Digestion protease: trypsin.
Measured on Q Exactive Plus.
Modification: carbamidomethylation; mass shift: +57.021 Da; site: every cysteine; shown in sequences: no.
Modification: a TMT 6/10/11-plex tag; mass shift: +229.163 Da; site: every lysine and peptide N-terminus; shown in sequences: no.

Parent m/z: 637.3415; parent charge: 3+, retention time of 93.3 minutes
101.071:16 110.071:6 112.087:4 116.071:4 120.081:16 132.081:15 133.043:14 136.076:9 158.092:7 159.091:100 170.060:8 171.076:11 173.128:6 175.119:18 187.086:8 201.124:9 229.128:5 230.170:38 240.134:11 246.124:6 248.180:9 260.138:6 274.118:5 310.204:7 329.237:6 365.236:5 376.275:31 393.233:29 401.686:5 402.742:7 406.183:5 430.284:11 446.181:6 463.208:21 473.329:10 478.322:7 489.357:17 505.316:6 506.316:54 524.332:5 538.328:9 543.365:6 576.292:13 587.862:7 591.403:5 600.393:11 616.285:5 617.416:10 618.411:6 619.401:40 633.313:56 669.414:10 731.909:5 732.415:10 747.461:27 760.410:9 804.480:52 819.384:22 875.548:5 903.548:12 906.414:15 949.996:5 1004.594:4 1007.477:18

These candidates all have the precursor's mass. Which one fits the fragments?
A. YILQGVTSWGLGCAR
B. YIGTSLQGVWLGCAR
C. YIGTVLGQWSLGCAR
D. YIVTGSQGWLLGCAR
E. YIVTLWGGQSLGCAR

A
Matched b and y ion counts: 15 for A, 6 for B, 6 for C, 6 for D and 6 for E.

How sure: confident
Peaks accounted for: 175.119 y1 | 406.183 y3 | 463.208 y4 | 576.292 y5 | 633.313 y6 | 819.384 y7 | 906.414 y8 | 1007.477 y9 | 393.233 b1 | 506.316 b2 | 619.401 b3 | 747.461 b4 | 804.480 b5 | 903.548 b6 | 1004.594 b7 | 158.092 y1-NH3 | 229.128 y2-NH3 | 446.181 y4-NH3 | 616.285 y6-NH3 | 401.686 y7-NH3++ | 365.236 a1 | 478.322 a2 | 591.403 a3 | 875.548 a6 | 173.128 internal-VT-CO | 201.124 internal-VT | 246.124 internal-SW-CO | 274.118 internal-SW | 101.071 imm Q | 112.087 imm R-NH3 | 133.043 imm C(cam) | 136.076 imm Y | 159.091 imm W | 230.170 intact tag